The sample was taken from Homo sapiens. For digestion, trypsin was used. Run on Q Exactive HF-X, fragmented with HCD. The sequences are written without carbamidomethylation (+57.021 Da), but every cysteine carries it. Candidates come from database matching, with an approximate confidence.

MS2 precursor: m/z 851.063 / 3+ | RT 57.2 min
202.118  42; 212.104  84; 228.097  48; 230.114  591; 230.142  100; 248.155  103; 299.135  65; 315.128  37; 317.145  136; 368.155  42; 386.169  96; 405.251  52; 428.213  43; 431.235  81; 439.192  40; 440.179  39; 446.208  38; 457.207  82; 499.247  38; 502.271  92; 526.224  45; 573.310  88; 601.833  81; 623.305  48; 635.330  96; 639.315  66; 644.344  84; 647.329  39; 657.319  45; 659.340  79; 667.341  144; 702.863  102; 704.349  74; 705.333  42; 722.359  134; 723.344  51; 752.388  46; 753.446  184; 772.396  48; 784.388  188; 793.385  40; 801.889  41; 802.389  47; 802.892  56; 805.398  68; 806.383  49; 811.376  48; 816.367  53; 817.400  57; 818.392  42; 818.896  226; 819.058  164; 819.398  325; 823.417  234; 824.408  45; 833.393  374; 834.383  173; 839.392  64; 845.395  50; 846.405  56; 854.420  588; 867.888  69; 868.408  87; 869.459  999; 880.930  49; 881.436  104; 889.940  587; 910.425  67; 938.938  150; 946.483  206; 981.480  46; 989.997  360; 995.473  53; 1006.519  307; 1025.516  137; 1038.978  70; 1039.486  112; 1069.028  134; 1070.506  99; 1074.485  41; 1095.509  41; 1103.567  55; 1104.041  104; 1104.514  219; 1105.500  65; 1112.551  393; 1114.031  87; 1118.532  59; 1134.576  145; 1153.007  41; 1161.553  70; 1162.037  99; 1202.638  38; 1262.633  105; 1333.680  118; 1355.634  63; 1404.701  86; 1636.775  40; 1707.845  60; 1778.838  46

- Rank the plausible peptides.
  {"TQSSASLAAS[Phospho]YAAQQHPQAAASYR[Label:13C(6)]": 0.99}

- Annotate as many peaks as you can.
  a2: 202.118
b2-H2O: 212.104
b2: 230.114
b3-H2O: 299.135
b3: 317.145
b4-H2O: 386.169
y3: 431.235
b5-H2O: 457.207
y4: 502.271
y5: 573.310
y11-NH3++: 623.305
y6: 644.344
b7-H2O: 657.319
y12++: 667.341
y13++: 702.863
y7: 772.396
y14++: 784.388
b9: 817.400
p-H3PO4+++: 818.392
y15-H3PO4++: 818.896
y15-H3PO4++ isotope: 819.398
p-NH3+++: 845.395
y16-H3PO4++: 854.420
y15++: 867.888
y8: 869.459
y17-H3PO4++: 889.940
y17++: 938.938
y18-H3PO4++: 946.483
y19-H3PO4++: 989.997
y18++: 995.473
y9: 1006.519
y20-H3PO4++: 1025.516
y19++: 1038.978
y19++ isotope: 1039.486
y21-H3PO4++: 1069.028
y20++: 1074.485
y22-H3PO4++: 1112.551
y10: 1134.576
y22-NH3++: 1153.007
y22++: 1161.553
y11: 1262.633
y12: 1333.680
y13: 1404.701
y15-H3PO4: 1636.775
y16-H3PO4: 1707.845
y17-H3PO4: 1778.838

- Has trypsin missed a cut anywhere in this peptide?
  No, none.

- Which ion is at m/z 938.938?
  At m/z 938.938 the ion is y17++, which denotes the last 17 residues (AASYAAQQHPQAAASYR), charge 2+.